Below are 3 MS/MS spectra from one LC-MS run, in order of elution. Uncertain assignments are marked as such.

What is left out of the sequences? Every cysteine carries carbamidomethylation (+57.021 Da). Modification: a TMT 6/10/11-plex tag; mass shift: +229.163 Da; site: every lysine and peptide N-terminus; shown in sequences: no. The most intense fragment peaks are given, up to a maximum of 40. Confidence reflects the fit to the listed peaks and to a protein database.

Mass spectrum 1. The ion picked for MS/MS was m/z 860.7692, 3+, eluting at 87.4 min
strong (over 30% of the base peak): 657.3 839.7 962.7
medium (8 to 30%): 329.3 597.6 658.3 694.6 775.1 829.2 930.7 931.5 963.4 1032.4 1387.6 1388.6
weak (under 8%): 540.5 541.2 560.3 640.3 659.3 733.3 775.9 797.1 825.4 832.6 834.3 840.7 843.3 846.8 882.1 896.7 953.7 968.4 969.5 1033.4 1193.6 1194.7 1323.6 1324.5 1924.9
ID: RVGDPPQTLPEEPM[Oxidation]EVQGAER
Posterior probability: 90%
Lower-ranked matches: n/a
Interpreted peaks: b4^2+ (329.3), y5 (560.3), b9^2+ (597.6), b4-NH3 (640.3), b4 (657.3), b4 M+1 (658.3), y12^2+ (694.6), b12^2+ (775.1), y17-H2O^2+ (953.7), y17^2+ (962.7), y9 (1032.4), y9 M+1 (1033.4), b9 (1193.6), y12 (1387.6)

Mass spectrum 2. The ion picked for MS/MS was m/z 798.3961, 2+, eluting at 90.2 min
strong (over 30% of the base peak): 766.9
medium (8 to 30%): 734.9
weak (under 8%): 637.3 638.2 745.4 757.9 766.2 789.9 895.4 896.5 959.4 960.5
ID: YEDM[Oxidation]AAFM[Oxidation]K
Posterior probability: 60%
Lower-ranked matches: n/a
Interpreted peaks: b3 (637.3), b4-H2O (766.2)

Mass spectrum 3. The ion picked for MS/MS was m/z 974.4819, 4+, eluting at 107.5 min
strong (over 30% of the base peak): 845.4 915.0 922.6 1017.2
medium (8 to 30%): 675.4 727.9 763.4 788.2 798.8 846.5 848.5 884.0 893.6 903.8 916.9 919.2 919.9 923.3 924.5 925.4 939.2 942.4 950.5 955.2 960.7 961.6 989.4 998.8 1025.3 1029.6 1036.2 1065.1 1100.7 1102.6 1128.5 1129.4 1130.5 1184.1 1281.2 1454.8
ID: QEQQQQQQQAAAVAAASAPQAQSSQPQSMLDQQR
Posterior probability: 60%
Lower-ranked matches: n/a
Interpreted peaks: y16^2+ (915.0), y17^2+ (950.5), b17^2+ (998.8), y19^2+ (1029.6), y20^2+ (1065.1), y21^2+ (1100.7), y9 (1102.6), b10 (1454.8)

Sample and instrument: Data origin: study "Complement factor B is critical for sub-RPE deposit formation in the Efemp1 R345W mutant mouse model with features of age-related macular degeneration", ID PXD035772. Organism(s): Mus musculus. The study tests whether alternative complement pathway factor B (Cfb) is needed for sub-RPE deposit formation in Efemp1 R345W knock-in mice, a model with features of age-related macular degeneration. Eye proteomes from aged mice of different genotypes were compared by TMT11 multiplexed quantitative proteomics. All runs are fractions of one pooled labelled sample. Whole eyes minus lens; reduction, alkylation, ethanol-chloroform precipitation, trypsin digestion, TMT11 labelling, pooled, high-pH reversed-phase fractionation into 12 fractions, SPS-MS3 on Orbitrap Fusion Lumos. Protease: trypsin. Fragmentation by CID; spectra measured on Orbitrap Fusion Lumos. The fragment scans are low resolution (about ±0.5 m/z).